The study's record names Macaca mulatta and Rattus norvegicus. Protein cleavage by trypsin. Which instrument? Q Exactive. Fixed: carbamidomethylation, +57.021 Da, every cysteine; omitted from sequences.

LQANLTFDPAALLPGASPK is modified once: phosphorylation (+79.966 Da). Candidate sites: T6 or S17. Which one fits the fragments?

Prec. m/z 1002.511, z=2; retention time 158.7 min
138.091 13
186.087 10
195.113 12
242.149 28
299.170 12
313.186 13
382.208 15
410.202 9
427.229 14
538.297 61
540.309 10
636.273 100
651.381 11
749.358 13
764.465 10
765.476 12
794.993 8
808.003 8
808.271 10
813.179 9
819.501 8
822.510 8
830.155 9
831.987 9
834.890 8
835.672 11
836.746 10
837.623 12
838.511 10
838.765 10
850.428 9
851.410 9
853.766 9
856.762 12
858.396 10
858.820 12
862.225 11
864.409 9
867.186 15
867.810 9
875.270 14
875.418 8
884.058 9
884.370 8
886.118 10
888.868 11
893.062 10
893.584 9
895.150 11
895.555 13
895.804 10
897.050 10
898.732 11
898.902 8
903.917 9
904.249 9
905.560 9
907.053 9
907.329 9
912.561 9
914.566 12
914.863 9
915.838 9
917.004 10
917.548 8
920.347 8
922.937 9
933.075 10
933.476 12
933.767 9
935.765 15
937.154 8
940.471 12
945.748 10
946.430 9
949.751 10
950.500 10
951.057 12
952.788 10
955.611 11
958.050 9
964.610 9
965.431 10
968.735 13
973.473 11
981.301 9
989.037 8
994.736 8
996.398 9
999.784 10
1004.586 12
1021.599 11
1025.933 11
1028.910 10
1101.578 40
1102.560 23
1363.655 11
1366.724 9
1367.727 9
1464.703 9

Agreement with y6 at 636.273, y7 at 749.358 and y11 at 1101.578 is found for S17 but not for T6. The site is S17, and the peptide is written LQANLTFDPAALLPGAS(+79.97)PK.

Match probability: 99%
Assigned peaks: 636.273 (y6), 538.297 (y6-H3PO4), 1101.578 (y11), 242.149 (b2), 427.229 (b4), 749.358 (y7), 313.186 (b3), 299.170 (int(ANL)), 933.476 (y9), 1363.655 (y13), 651.381 (y7-H3PO4), 764.465 (y8-H3PO4), 540.309 (b5), 410.202 (b4-NH3), 1367.727 (y14-H3PO4 M+1), 1366.724 (y14-H3PO4), 1464.703 (y14)